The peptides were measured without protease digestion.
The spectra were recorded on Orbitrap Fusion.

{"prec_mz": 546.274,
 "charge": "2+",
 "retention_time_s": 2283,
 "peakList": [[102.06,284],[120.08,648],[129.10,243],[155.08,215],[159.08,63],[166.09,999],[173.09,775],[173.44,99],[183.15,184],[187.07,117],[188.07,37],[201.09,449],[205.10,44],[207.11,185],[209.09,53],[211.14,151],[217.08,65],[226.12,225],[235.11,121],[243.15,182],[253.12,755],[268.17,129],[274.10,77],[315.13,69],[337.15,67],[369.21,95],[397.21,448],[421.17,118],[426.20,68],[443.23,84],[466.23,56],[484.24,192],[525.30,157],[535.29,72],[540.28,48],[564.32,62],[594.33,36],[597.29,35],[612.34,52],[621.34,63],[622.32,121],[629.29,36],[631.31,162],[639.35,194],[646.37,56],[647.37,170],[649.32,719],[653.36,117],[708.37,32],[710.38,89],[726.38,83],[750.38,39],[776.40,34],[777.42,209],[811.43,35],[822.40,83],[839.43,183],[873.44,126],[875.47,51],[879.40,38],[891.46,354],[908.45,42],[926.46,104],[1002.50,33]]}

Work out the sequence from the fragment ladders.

The precursor appears at m/z 546.274 with charge 2+; its neutral mass is 1090.533 Da.

y fragments, read from the C-terminus, starting with one water and one proton (19.018):
y1 166.09: +147.07 = F
y2 253.12: +87.03 = S
y(n) 649.32: +396.20 = a gap, not read here
y(n) 777.42: +128.10 = K
y(n) 891.46: +114.04 = N
Last y ion to MH+: 200.08 = a gap that fits A + E, or C + P (order open)

b series, read from the N-terminus, beginning at a proton (1.007):
b2 201.09: +200.08 = a gap that fits A + E (order open)
b3 315.13: +114.04 = N
b4 443.23: +128.10 = K
b5 540.28: +97.05 = P
b6 653.36: +113.08 = L/I
b7 710.38: +57.02 = G
b8 839.43: +129.05 = E
b9 926.46: +87.03 = S
Interval from the last b ion to the full peptide (MH+ less H2O): 147.07 = F

So far the sequence reads [200.08]NKPLGESF, with masses in place of the unread parts. Mass does not tell L from I, so L stands for either.

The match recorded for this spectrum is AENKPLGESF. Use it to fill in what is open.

AE weighs 200.080, for the gap of 200.08.
Whole peptide: calculated 1090.529 Da, measured 1090.533.

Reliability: 0.99
Assigned peaks:
166.09	y1
173.09	a2
253.12	y2
649.32	y6
120.08	immonium F
201.09	b2
397.21	int(PLGE)
891.46	y8
102.06	immonium E
777.42	y7
484.24	int(PLGES)
183.15	int(PL-CO)
839.43	b8
243.15	int(NK)
631.31	y6-H2O
211.14	int(PL)
268.17	int(PLG)
873.44	y8-H2O
235.11	y2-H2O
421.17	y4-H2O
187.07	int(GE)
653.36	b6
926.46	b9
710.38	b7
443.23	b4
822.40	b8-NH3
274.10	int(GES)
315.13	b3
426.20	b4-NH3
217.08	int(ES)
159.08	int(GE-CO)
540.28	b5
908.45	b9-H2O
811.43	a8
1002.50	y9-H2O